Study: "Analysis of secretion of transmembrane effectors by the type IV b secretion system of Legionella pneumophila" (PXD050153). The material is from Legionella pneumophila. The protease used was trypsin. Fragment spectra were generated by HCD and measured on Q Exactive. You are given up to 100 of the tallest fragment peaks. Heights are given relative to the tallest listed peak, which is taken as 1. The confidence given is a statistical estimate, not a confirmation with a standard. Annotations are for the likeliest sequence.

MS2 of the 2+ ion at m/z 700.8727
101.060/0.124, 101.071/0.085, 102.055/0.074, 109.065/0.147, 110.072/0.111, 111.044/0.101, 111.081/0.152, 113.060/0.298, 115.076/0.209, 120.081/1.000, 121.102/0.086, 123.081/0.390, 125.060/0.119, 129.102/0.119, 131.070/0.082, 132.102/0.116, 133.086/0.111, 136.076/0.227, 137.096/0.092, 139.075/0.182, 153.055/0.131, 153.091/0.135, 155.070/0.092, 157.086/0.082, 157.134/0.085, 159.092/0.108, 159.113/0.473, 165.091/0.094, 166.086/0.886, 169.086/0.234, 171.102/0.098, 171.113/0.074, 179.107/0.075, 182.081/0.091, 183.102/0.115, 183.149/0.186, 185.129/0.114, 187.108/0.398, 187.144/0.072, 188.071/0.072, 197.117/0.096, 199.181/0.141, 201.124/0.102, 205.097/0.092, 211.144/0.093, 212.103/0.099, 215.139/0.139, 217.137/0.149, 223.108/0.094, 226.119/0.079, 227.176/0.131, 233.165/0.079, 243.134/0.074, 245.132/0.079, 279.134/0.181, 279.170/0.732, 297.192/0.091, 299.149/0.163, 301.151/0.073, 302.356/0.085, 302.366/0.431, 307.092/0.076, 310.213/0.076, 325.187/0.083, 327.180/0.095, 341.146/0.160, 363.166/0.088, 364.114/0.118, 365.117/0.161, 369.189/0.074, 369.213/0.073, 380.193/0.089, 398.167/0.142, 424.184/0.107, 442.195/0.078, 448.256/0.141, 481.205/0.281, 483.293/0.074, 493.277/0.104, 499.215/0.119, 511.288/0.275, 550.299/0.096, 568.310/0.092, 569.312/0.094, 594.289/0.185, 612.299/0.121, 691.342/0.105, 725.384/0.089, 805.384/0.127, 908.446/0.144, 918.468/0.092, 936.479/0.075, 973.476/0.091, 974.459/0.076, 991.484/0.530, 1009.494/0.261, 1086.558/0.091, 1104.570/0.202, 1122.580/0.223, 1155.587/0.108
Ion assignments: y1 +F = 166.09 | y2 +I = 279.17 | b2 +SV = 187.11 | b4 +GG = 301.15 | b6 +PI = 511.29 | b7 +G = 568.31 | b10 +PNE = 908.45 | b11 +T = 1009.49 | b12 +L = 1122.58 | b3-H2O = 226.12 | b5-H2O = 380.19 | b6-H2O = 493.28 | b7-H2O = 550.30 | b11-H2O = 991.48 | b12-H2O = 1104.57 | a2 = 159.11 | a6 = 483.29 | internal GGP = 212.10 | internal GGPI = 325.19 | internal PNE = 341.15 | internal GPNE = 398.17 | internal PNET = 442.20 | immonium E = 102.06 | immonium F = 120.08
Best hit: SVGGPIGPNETLIF (prob. 0.99)
Theoretical neutral mass: 1399.7347 Da; Precursor mass error: -2.8 ppm; Intensity explained: 40%; Bonds covered: 8 of 13; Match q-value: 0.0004; Neutral mass: 1399.731 Da; Cleavage: one end was not made by the enzyme